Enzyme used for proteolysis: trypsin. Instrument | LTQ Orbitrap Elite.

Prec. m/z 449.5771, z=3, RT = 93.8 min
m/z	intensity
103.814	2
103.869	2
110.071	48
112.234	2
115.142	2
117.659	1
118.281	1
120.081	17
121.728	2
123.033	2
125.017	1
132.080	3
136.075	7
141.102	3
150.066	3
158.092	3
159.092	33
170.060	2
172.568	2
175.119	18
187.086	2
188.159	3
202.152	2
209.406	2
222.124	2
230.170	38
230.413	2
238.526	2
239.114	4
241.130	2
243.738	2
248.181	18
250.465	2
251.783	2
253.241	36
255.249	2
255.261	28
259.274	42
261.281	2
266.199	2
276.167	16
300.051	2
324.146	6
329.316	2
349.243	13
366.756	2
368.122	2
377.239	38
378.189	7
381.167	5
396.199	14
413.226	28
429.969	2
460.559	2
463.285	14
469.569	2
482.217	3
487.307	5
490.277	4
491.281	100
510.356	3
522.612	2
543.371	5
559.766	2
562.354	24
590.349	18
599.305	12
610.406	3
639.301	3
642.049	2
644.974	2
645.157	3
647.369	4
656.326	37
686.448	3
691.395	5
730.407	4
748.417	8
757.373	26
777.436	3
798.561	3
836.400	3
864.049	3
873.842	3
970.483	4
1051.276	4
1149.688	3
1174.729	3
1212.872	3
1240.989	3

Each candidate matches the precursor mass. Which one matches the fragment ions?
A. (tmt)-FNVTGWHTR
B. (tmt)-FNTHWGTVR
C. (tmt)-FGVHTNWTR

A - (tmt)-FNVTGWHTR.

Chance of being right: 99%
Ion assignments: {"175.119": "y1", "276.167": "y2", "413.226": "y3", "599.305": "y4", "656.326": "y5", "757.373": "y6", "970.483": "y8", "377.239": "b1", "491.281": "b2", "590.349": "b3", "691.395": "b4", "748.417": "b5", "158.092": "y1-NH3", "396.199": "y3-NH3", "639.301": "y5-NH3", "730.407": "b5-H2O", "349.243": "a1", "463.285": "a2", "562.354": "a3", "239.114": "internal-HT", "324.146": "internal-WH", "381.167": "internal-GWH", "482.217": "internal-TGWH", "110.071": "immonium H", "120.081": "immonium F", "159.092": "immonium W", "230.170": "intact tag"}